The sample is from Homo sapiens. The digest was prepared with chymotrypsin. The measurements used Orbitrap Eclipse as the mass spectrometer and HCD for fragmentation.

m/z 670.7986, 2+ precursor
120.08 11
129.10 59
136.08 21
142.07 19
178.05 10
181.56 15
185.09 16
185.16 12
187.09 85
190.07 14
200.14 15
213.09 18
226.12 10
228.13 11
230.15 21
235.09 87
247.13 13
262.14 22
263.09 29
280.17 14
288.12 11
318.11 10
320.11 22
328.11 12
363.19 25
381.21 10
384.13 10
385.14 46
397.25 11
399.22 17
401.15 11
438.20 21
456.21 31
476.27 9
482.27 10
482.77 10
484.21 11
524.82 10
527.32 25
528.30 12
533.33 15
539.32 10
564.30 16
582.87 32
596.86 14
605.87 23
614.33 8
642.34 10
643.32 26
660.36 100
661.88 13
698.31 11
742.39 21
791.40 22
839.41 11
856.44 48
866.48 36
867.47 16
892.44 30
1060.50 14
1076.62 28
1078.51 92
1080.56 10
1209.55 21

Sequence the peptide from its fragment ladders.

The 2+ precursor at m/z 670.7986 corresponds to a neutral mass of 1339.583 Da.

y ions in order from the C-terminus, measured from water plus a proton (19.018):
y2 262.14: +243.12 = possibly D + K, or R + S (order not shown)
y3 363.19: +101.05 = T
y4 476.27: +113.08 = L/I
y6 660.36: +184.09 = possibly P + S (order not shown)
y7 791.40: +131.04 = M
y8 892.44: +101.04 = T
y 1078.51: +186.07 = possibly W, or A + D, or E + G (order not shown)
y 1209.55: +131.04 = M
The last y ion falls 131.04 short of MH+, which corresponds to M

Reading the b ions from the N-terminus, with a proton (1.007) as the start:
b2 263.09: +262.08 = possibly D + F, or M + M (order not shown)
b3 320.11: +57.02 = G

Across the two ladders, b 320.11 to the complement of y 892.44: 129.05 = E

Reading, N- to C-terminus: MMGETM[184.09 Da]LT[243.12 Da] (unresolved stretches are given as masses). Mass does not tell L from I, so L stands for either.

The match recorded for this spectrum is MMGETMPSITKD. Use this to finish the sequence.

184.09 = PS (calculated 184.085)
243.12 = KD (calculated 243.122)
The whole peptide comes to 1339.582 Da, against 1339.583 measured.

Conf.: very high, 99%
Fragment matches: 235.09 a2, 262.14 y2, 263.09 b2, 288.12 internal-GET, 318.11 internal-MGE, 320.11 b3, 363.19 y3, 399.22 internal-PSIT, 476.27 y4, 527.32 internal-PSITK, 642.34 y6-H2O, 643.32 y6-NH3, 660.36 y6, 791.40 y7, 892.44 y8, 1060.50 y10-H2O, 1078.51 y10, 1209.55 y11